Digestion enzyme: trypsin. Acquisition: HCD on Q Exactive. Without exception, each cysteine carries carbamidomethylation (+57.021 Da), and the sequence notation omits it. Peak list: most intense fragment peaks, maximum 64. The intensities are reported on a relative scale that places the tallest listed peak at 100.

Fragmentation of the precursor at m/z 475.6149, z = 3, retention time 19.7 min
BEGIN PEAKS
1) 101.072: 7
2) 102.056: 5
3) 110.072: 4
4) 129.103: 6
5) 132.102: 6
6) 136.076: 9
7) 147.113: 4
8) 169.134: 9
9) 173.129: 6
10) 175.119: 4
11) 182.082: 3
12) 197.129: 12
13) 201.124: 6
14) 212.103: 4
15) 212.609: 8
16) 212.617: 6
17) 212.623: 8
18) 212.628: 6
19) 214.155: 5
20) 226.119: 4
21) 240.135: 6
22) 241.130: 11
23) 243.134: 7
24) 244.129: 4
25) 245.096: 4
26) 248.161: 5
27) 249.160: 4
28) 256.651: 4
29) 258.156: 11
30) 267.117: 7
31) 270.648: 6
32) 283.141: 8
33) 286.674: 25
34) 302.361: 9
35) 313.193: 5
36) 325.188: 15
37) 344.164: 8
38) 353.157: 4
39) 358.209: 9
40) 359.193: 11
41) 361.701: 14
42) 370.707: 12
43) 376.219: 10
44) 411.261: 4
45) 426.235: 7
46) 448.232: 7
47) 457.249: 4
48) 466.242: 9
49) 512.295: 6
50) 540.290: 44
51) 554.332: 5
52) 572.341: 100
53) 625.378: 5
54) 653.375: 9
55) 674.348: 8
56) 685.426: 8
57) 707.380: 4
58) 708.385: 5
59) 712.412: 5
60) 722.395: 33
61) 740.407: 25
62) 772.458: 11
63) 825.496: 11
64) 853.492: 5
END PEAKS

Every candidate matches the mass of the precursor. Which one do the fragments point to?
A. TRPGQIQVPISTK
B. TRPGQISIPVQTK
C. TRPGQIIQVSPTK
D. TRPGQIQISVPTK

Option: B; peptide: TRPGQISIPVQTK.

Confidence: 99%
Explained peaks:
147.11 y1
248.16 y2
376.22 y3
572.34 y5
286.67 y5^2+
685.43 y6
772.46 y7
258.16 b2
540.29 b5
270.65 b5^2+
653.38 b6
740.41 b7
370.71 b7^2+
853.49 b8
129.10 y1-H2O
358.21 y3-H2O
359.19 y3-NH3
554.33 y5-H2O
241.13 b2-NH3
722.40 b7-H2O
361.70 b7-H2O^2+
512.30 a5
625.38 a6
712.41 a7
825.50 a8
169.13 int(PV-CO)
173.13 int(IS-CO)
197.13 int(PV)
201.12 int(IS)
283.14 int(PGQ)
325.19 int(PVQ)
411.26 int(ISIP)
426.24 int(PVQT)
101.07 Imm-Q